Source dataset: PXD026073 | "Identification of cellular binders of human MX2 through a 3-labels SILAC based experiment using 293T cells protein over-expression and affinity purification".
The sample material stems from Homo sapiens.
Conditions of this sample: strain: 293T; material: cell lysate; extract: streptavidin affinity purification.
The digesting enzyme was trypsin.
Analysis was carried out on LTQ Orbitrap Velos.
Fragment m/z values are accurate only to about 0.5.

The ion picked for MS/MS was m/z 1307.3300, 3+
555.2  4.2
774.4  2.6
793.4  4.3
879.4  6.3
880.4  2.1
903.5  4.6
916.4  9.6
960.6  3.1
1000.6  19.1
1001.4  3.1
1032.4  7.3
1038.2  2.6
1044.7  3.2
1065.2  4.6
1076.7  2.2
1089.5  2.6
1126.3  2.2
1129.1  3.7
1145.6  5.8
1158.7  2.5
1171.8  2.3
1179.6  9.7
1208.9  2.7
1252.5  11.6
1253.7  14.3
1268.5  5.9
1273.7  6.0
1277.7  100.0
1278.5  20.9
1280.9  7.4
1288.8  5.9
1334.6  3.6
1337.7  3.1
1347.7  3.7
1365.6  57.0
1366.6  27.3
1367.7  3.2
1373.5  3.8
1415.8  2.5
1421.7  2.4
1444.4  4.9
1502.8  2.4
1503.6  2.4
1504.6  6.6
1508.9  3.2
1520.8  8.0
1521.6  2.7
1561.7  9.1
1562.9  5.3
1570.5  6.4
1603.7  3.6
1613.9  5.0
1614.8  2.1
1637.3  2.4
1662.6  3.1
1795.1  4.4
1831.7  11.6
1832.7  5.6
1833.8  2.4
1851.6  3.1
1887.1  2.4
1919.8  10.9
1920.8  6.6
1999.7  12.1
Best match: LTLLHN[+0.9840]GEPLYIPVTQEPAPMTEDLLEEQSEVLAK selected as M+1 - 0.90
Modified residues: deamidation on N6
Monoisotopic mass: 3917.9860 Da
Intensity explained: 75%
Bond coverage: 18 of 34
Ions assigned:
555.2  4.2 "?"
774.4  2.6 "y7"
793.4  4.3 "?"
879.4  6.3 "b8"
880.4  2.1 "b8 13C"
903.5  4.6 "y8"
916.4  9.6 "y16++"
960.6  3.1 "b17++"
1000.6  19.1 "y18++"
1001.4  3.1 "?"
1032.4  7.3 "y9"
1038.2  2.6 "?"
1044.7  3.2 "?"
1065.2  4.6 "?"
1076.7  2.2 "?"
1089.5  2.6 "b10"
1126.3  2.2 "?"
1129.1  3.7 "y20++"
1145.6  5.8 "y10"
1158.7  2.5 "b21++"
1171.8  2.3 "?"
1179.6  9.7 "y21++"
1208.9  2.7 "b22++"
1252.5  11.6 "b11"
1253.7  14.3 "?"
1268.5  5.9 "?"
1273.7  6.0 "b23++"
1277.7  100.0 "y23++"
1278.5  20.9 "?"
1280.9  7.4 "?"
1288.8  5.9 "?"
1334.6  3.6 "?"
1337.7  3.1 "a12"
1347.7  3.7 "b12-H2O"
1365.6  57.0 "b12"
1366.6  27.3 "b12 13C"
1367.7  3.2 "?"
1373.5  3.8 "y12"
1415.8  2.5 "y25++"
1421.7  2.4 "?"
1444.4  4.9 "?"
1502.8  2.4 "y13"
1503.6  2.4 "y13 13C"
1504.6  6.6 "?"
1508.9  3.2 "b27++"
1520.8  8.0 "y27++"
1521.6  2.7 "?"
1561.7  9.1 "b14"
1562.9  5.3 "b14 13C"
1570.5  6.4 "?"
1603.7  3.6 "y14"
1613.9  5.0 "y29++"
1614.8  2.1 "?"
1637.3  2.4 "b29++"
1662.6  3.1 "?"
1795.1  4.4 "?"
1831.7  11.6 "y16"
1832.7  5.6 "y16 13C"
1833.8  2.4 "?"
1851.6  3.1 "?"
1887.1  2.4 "b34++"
1919.8  10.9 "b17"
1920.8  6.6 "b17 13C"
1999.7  12.1 "y18"